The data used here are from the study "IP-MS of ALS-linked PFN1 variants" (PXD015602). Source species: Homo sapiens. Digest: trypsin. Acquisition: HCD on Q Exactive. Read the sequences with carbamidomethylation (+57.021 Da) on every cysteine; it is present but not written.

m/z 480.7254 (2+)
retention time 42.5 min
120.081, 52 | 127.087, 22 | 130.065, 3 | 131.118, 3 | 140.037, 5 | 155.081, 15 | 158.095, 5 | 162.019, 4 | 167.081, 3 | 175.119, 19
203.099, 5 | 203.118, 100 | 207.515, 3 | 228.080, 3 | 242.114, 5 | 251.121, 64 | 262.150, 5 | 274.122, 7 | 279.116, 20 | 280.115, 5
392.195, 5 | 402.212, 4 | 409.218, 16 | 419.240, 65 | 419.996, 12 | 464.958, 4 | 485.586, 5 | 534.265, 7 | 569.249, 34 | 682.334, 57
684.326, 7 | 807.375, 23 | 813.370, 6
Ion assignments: y1 = 175.119, y2 = 262.150, y3 = 409.218, y4 = 569.249, y5 = 682.334, y6 = 813.370, b2 = 279.116, b3 = 392.195, a2 = 251.121, internal-LC = 274.122, imm. F = 120.081
Shortlist:
- FMLCFSR: 99%
Modified residues: only the fixed ones
Monoisotopic mass: 959.4357 Da
Intensity explained: 48%
Cleavages seen: 6 of 6
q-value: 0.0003
Precursor neutral mass: 959.436 Da
Order not fixed by the main ion series: none